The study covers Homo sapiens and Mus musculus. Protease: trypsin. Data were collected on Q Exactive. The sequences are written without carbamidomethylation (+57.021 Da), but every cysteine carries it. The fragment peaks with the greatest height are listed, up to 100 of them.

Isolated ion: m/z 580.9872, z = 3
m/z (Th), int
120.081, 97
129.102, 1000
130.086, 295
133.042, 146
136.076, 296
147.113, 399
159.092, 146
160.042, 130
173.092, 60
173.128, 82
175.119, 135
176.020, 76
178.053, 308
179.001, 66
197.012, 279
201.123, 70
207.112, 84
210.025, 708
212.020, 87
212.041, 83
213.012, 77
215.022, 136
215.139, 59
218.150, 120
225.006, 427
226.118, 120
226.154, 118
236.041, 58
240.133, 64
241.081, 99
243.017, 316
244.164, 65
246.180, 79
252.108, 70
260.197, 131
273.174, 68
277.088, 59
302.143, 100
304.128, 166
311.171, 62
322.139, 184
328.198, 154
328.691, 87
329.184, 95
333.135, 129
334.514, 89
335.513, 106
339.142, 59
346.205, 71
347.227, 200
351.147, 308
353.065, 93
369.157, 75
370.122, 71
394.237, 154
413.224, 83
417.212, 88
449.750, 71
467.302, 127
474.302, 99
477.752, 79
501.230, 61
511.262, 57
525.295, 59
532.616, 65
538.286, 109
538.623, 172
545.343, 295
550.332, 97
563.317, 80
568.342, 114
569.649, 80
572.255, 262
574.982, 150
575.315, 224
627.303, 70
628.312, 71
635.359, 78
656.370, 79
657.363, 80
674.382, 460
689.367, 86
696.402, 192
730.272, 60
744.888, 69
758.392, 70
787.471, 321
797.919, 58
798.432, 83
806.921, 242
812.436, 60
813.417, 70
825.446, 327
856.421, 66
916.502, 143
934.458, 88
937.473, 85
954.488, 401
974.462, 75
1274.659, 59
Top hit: KPQLTQEELEAKQAK (prob. 99%)
Modified residues: none
Error: -1.1 ppm
Intensity explained: 48%
Bond coverage: 13 of 14
Order taken from the database: Q3-L4
Peak identities:
129.10  y1-H2O
674.38  y6
954.49  b8
147.11  y1
825.45  b7
787.47  y7
545.34  y5
130.09  y1-NH3
806.92  y14++
575.32  precursor-NH3+++
696.40  b6
538.62  y14+++ 13C
328.20  y3-H2O
394.24  y7++
574.98  precursor-H2O+++
916.50  y8
467.30  b4
218.15  y2
226.15  b2
568.34  b5
538.29  y14+++
474.30  y4
550.33  b5-H2O
329.18  y3-NH3
328.69  y6-H2O++
689.37  b12-H2O++
937.47  b8-NH3
798.43  y14-NH3++
413.22  b7++
657.36  y6-NH3
656.37  y6-H2O
477.75  b8++
449.75  y8-H2O++
346.21  y3
758.39  y13++
201.12  y2-NH3
273.17  y5++
1274.66  y11
525.30  b9-H2O++
797.92  b14++